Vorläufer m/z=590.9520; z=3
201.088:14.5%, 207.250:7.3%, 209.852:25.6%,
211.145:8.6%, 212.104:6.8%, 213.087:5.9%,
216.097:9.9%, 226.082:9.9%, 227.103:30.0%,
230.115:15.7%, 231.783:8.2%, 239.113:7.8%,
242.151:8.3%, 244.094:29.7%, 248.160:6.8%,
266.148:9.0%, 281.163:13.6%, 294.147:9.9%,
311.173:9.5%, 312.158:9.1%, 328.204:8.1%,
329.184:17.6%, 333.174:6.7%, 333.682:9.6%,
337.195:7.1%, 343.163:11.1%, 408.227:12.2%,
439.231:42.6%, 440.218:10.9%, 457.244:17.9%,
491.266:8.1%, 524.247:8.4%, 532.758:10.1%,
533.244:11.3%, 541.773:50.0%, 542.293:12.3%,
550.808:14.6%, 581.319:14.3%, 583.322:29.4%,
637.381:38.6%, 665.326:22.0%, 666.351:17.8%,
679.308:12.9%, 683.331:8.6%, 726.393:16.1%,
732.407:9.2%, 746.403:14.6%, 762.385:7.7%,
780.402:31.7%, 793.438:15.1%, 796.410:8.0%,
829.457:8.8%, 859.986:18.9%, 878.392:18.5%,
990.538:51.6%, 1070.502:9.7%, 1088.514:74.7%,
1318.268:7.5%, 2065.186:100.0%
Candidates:
1) QSLQPEPINT(ph)PTHTK, 0.98
Mods: phosphorylation on T10
Calculated monoisotopic mass: 1769.8349 Da
Mass error: -0.4 ppm
Bonds covered: 8 of 14
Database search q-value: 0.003
Protein: Proliferation marker protein Ki-67 (MKI67, P46013)
Protein positions: 1008-1022
Species: Homo sapiens
Measured neutral mass: 1769.834 Da
Cleavage: one end was not made by the enzyme
Order not shown by the fragments: Q1-S2, P5-E6, N9-T10, P11-H13, T14-K15
Annotation:
248.160	y2
583.322	y5
878.392	y7
1088.514	y9
216.097	b2
329.184	b3
457.244	b4
683.331	b6
780.402	b7
666.351	y6-H3PO4
333.682	y6-H3PO4^2
990.538	y9-H3PO4
1070.502	y9-H2O
311.173	b3-H2O
312.158	b3-NH3
439.231	b4-H2O
440.218	b4-NH3
665.326	b6-H2O
762.385	b7-H2O

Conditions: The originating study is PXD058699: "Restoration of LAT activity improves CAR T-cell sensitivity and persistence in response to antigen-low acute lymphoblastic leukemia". The origin of the sample is Homo sapiens. The study asks why CD22BBz CAR T-cells respond poorly to antigen-low leukemia, using SILAC phosphoproteomics. CD22BBz CAR Jurkat cells were co-incubated for 15 minutes with NALM6 cells expressing wild-type or low CD22. Heavy and light CAR-Jurkat cells were mixed per replicate, with label-flip in two of four replicates. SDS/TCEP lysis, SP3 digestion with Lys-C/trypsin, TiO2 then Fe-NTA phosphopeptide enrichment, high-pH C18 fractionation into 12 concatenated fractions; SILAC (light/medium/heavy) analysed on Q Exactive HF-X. The digestion used trypsin. Instrument = Q Exactive HF-X. Peaks come from MaxQuant's processed lists, in which most multiply charged fragments are given as 1+.